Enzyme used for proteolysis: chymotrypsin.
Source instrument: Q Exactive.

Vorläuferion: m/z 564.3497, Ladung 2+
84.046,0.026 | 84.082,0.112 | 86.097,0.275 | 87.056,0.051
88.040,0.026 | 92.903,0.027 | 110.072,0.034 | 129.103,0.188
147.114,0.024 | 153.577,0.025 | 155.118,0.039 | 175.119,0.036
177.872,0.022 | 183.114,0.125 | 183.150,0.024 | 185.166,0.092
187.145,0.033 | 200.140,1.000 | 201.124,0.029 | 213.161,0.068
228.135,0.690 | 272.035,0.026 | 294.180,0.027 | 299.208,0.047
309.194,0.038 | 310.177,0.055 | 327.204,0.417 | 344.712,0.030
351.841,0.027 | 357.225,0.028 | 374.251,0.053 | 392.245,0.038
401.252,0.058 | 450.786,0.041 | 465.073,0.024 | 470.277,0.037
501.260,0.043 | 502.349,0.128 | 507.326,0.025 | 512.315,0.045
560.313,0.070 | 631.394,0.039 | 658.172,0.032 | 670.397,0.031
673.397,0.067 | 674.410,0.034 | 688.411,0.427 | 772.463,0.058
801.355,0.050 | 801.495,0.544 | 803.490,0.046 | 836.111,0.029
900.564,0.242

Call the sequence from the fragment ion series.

The precursor's neutral mass is 1126.685 Da, given m/z 564.3497 and charge 2+.

y ladder from the C-terminus, baseline water + proton = 19.018:
y1 147.114: +128.096 = K
y3 374.251: +227.137 = a gap (could be A + R, or L/I + N, or Q + V, in either order)
y4 502.349: +128.098 = K
y5 631.394: +129.045 = E
y6 688.411: +57.017 = G
y7 801.495: +113.084 = L/I
y8 900.564: +99.069 = V
Last y ion to whole peptide (MH+): 227.13 = a gap (could be A + R, or L/I + N, or Q + V, in either order)

For the b series, read from the N-terminus and start from a proton (1.007):
b2 228.135: +227.128 = a gap (could be A + R, or L/I + N, or Q + V, in either order)
b3 327.204: +99.069 = V

Putting the steps together: [gap 227.128]VLGEK[gap 227.137]K. This is not a full sequence. L is written for L/I.

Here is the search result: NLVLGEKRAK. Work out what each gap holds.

227.128 Da is NL, whose residues add up to 227.127.
227.137 Da is RA, whose residues add up to 227.138.
Total: 1126.682 Da calculated, 1126.685 Da from the precursor.

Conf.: confident, 99%
Identified fragments: {"84.046": "immonium E-H2O", "84.082": "immonium K-NH3", "86.097": "immonium L/I", "87.056": "a1", "129.103": "y1-H2O", "147.114": "y1", "185.166": "LV-CO internal", "200.140": "a2", "201.124": "y2-NH3", "213.161": "LV internal", "228.135": "b2", "299.208": "a3", "309.194": "b3-H2O", "310.177": "b3-NH3", "327.204": "b3", "344.712": "y6^2", "357.225": "y3-NH3", "374.251": "y3", "392.245": "y7-H2O^2", "401.252": "y7^2", "450.786": "y8^2", "502.349": "y4", "507.326": "y9^2", "631.394": "y5", "670.397": "y6-H2O", "688.411": "y6", "801.495": "y7", "900.564": "y8"}